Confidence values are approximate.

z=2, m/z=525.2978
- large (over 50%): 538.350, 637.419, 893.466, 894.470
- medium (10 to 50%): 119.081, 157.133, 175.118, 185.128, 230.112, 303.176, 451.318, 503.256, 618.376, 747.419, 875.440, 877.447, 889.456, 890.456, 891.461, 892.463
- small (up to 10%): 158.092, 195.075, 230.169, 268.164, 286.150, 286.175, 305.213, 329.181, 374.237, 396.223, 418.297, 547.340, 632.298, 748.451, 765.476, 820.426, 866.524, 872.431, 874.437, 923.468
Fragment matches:
  175.118 y1
  303.176 y3
  503.256 y5
  632.298 y6
  418.297 b1
  547.340 b2
  618.376 b3
  747.419 b4
  158.092 y1-17
  286.150 y3-17
  305.213 cleaved tag
Sequence: [TMTpro]-LEAEAGR (confidence 90%)
Calculated monoisotopic mass: 1048.5838 Da; Precursor mass error: -2.6 ppm; Bond coverage: 5 of 6; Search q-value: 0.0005; Measured neutral mass: 1048.581 Da; Order not fixed by the main ion series: A5-G6

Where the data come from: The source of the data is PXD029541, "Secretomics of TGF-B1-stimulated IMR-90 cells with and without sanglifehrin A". This one is from Homo sapiens. The study asks whether the natural product sanglifehrin A, which targets the collagen chaperone cyclophilin B, reduces collagen secretion by activated myofibroblasts. The secreted proteins of TGF-beta1-stimulated IMR-90 lung fibroblasts, with and without sanglifehrin A, were profiled by TMT-labelled quantitative proteomics. Each run holds a fraction of one multiplexed pool. Sample details: strain: IMR-90; material: lung fibroblast culture supernatant (secretome); method: TMT multiplexed, Orbitrap Fusion Lumos; extract: tryptic peptides. Proteolysis: trypsin.